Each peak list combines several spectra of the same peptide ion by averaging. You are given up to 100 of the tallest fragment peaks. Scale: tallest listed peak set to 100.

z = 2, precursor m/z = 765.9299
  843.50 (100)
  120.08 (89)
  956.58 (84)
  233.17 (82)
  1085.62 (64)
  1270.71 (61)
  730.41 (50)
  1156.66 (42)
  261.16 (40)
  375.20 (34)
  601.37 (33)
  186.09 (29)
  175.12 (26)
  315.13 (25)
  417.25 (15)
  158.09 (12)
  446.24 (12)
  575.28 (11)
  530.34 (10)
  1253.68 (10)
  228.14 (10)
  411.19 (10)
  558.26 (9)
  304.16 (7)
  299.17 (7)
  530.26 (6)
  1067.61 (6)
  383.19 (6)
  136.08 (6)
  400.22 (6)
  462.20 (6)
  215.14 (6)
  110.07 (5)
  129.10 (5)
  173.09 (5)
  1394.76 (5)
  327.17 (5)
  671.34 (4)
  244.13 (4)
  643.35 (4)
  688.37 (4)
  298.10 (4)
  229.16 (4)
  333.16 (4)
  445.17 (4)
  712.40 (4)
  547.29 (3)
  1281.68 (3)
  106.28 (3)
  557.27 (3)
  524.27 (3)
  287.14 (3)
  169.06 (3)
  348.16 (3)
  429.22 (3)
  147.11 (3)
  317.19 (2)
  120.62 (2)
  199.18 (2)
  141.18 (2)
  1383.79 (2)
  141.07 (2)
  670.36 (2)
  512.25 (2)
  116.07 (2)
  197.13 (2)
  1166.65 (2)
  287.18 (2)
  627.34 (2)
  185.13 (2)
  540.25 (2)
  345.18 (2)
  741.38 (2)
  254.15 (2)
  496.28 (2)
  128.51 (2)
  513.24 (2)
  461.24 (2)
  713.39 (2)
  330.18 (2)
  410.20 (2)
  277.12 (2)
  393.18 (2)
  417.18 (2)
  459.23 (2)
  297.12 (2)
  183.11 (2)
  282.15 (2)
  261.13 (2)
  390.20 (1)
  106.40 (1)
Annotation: [(120.08, "immonium F"), (158.09, "y1-NH3"), (175.12, "y1"), (185.13, "internal AI"), (186.09, "internal NA"), (228.14, "internal LN"), (233.17, "a2"), (261.16, "b2"), (287.14, "y2-NH3"), (297.12, "internal NAE-H2O"), (299.17, "internal LNA"), (304.16, "y2"), (315.13, "internal NAE"), (375.20, "b3"), (400.22, "y3-NH3"), (417.25, "y3"), (429.22, "b4-NH3"), (446.24, "b4"), (530.34, "y4"), (547.29, "a5"), (557.27, "b5-H2O"), (558.26, "b5-NH3"), (575.28, "b5"), (601.37, "y5"), (670.36, "b6-H2O"), (671.34, "b6-NH3"), (688.37, "b6"), (712.40, "y6-H2O"), (713.39, "y6-H2O 13C"), (730.41, "y6"), (843.50, "y7"), (956.58, "y8"), (1067.61, "y9-H2O"), (1085.62, "y9"), (1156.66, "y10"), (1253.68, "y11-NH3"), (1270.71, "y11"), (1383.79, "y12")]
Top hit: FLNAEIIEAILER (0.99)
Modified residues: none
Calculated monoisotopic mass: 1529.8453 Da
Intensity explained: 85%
Cleavages seen: 12 of 12

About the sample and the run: The sample derives from Escherichia coli. Frag. method: HCD.